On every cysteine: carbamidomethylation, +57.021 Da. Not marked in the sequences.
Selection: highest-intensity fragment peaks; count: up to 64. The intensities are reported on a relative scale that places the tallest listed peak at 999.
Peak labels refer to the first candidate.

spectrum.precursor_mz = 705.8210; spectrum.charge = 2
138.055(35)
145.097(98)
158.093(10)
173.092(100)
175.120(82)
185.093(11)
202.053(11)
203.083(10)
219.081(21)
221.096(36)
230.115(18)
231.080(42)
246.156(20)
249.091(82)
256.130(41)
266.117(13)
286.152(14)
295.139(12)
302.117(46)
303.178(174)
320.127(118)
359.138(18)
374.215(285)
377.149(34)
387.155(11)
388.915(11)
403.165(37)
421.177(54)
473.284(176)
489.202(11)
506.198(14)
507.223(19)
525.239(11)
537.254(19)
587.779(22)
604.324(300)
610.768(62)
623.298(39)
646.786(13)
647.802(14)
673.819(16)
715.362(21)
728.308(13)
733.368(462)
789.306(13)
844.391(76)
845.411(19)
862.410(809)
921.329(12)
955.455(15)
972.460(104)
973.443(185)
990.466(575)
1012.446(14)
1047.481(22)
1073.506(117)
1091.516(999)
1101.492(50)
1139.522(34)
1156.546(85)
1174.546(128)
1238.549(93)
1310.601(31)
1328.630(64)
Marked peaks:
m/z 175.120: y1
m/z 246.156: y2
m/z 303.178: y3
m/z 374.215: y4
m/z 473.284: y5
m/z 604.324: y6
m/z 733.368: y7
m/z 862.410: y8
m/z 990.466: y9
m/z 1091.516: y10
m/z 1238.549: y11
m/z 173.092: b2
m/z 320.127: b3
m/z 421.177: b4
m/z 158.093: y1-NH3
m/z 286.152: y3-NH3
m/z 715.362: y7-H2O
m/z 844.391: y8-H2O
m/z 972.460: y9-H2O
m/z 973.443: y9-NH3
m/z 1073.506: y10-H2O
m/z 537.254: y10-H2O++
m/z 1174.546: y11-CH4SO
m/z 610.768: y11-H2O++
m/z 646.786: y12-NH3++
m/z 256.130: b3-CH4SO
m/z 302.117: b3-H2O
m/z 403.165: b4-H2O
m/z 789.306: b7-H2O
m/z 921.329: b8-NH3
m/z 1101.492: b11-CH4SO
m/z 145.097: a2
m/z 673.819: precursor-CH4SO++
m/z 219.081: int. AM[Oxidation]
m/z 221.096: int. M[Oxidation]T-CO
m/z 230.115: int. TQ
m/z 231.080: int. M[Oxidation]T-H2O
m/z 249.091: int. M[Oxidation]T
m/z 359.138: int. M[Oxidation]TQ-H2O
m/z 377.149: int. M[Oxidation]TQ
m/z 489.202: int. EEMV
First choice: TAM[Oxidation]TQEEMVAGAR
Conf.: firm
Not ruled out: none close
Calculated mass: 1409.6279 Da
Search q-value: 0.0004
Termini: one end was not made by the enzyme

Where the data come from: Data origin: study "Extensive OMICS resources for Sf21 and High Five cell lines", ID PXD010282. The study's record names Spodoptera frugiperda and Trichoplusia ni. Experimental condition: strain: High Five; material: cells; extract: tryptic peptides, high pH reversed-phase prefractionated; method: MaxQuant Andromeda peak list, HCD FTMS. Enzyme used for proteolysis: trypsin. The peak lists were processed by MaxQuant, which moves fragments of known charge to their 1+ m/z.